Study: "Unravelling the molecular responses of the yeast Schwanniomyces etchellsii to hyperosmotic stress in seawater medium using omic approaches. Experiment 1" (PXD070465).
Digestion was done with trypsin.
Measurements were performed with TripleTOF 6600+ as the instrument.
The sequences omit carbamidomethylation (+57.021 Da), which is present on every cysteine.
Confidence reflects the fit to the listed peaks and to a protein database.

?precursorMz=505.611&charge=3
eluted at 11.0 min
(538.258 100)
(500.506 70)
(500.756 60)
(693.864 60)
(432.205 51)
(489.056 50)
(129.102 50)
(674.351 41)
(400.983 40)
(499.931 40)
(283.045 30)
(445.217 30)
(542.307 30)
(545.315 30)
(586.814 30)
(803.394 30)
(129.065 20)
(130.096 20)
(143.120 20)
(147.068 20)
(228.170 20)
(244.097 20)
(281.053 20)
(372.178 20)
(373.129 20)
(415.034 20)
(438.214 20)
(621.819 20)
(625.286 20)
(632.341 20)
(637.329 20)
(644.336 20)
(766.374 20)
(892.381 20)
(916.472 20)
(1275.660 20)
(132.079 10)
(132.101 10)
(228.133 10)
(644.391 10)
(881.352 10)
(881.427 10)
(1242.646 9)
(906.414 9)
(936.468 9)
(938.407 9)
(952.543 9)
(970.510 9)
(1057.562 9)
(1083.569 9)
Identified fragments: {"693.864": "y12 2+", "674.351": "y6", "499.931": "p-NH3 3+", "542.307": "b9 2+", "545.315": "y5", "586.814": "y10 2+", "803.394": "y7", "228.170": "b2", "372.178": "LEE internal", "644.336": "y11 2+", "916.472": "y8", "970.510": "b8"}
Suggested sequence: KVDQKLEELGAER (confidence 99%)
Calculated monoisotopic mass: 1513.8100 Da
Backbone bonds with an ion: 8 of 12
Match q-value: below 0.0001
Precursor neutral mass: 1513.811 Da
Order taken from the database: Q4-K5, G10-R13